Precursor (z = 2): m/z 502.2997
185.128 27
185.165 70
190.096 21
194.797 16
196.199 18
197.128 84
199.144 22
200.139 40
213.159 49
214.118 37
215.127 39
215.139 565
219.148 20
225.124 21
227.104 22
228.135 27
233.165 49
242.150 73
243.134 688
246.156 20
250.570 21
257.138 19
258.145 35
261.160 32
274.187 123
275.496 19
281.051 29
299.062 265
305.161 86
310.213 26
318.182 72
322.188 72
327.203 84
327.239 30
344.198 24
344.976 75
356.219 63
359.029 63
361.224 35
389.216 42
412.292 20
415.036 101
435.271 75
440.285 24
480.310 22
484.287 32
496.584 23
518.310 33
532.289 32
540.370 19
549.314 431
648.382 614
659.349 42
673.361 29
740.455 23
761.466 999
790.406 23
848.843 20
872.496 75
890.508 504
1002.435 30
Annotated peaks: y2 +FR 322.188 | y3 +I 435.271 | y4 +N 549.314 | y5 +V 648.382 | y6 +I 761.466 | y7 +E 890.508 | b2 +IE 243.134 | b3 +I 356.219 | y2-NH3 305.161 | y4-NH3 532.289 | y7-H2O 872.496 | b2-H2O 225.124 | a2 215.139 | internal IV-CO 185.165 | internal NI-CO 200.139 | internal IV 213.159 | internal VN 214.118 | internal NI 228.135 | internal IF-CO 233.165 | internal IF 261.160 | internal IVN 327.203 | internal IVNI 440.285
Putative peptide: IEIVNIFR
ID confidence: 99%
Lower-ranked matches: none
Mods: none; Elemental formula: C47H78N12O12; Share of listed intensity explained: 74%; Bonds covered: 6 of 7; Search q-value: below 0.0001; From protein: CoA-binding domain-containing protein (CT1344, Q8KCR9); Residues: 70-77; Taxon: Chlorobaculum tepidum; Neutral mass: 1002.585 Da

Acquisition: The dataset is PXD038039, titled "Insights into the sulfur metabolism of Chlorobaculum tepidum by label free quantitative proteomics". The analysed material came from Chlorobaculum tepidum TLS. Cleaved with trypsin. Method used for fragmentation: HCD.